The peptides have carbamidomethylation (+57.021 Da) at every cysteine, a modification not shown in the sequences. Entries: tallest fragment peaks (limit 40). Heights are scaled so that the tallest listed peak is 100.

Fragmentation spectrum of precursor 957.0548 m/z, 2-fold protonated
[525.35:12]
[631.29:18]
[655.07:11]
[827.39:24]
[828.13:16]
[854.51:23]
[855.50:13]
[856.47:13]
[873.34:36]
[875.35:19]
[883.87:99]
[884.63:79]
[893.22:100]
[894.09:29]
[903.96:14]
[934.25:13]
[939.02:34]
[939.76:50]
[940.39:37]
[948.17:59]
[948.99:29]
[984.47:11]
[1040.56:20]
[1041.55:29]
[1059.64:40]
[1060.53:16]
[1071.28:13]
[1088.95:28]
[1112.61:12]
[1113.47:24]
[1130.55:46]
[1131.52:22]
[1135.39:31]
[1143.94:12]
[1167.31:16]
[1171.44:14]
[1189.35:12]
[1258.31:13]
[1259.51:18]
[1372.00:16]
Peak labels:
y5 631.29
y8 873.34
y9 1059.64
y10 1130.55
y12 1372.00
b9 854.51
b10 1040.56
b16++ 827.39
y9-H2O 1041.55
y10-H2O 1112.61
b6-NH3 525.35
prec-H2O++ 948.17
b9 isotope 855.50
y9 isotope 1060.53
y10 isotope 1131.52
Likeliest peptide: ALQASALKAWGGKKENLK (fairly high)
Molecular formula: C86H145N25O24
Theoretical neutral mass: 1912.0894 Da
Precursor mass error: +2.9 ppm
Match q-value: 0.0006
Organism: Homo sapiens

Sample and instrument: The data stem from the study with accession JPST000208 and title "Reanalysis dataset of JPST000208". The sample comes from Homo sapiens. Recorded for this sample: material: cultured cells; health: colorectal cancer; mixed cell lines: SW480 (non-metastatic) and SW620 (metastatic). The enzyme used for digestion was trypsin. What were the spectra measured on? LTQ Orbitrap Velos. Expect fragment mass errors of up to 0.5 m/z.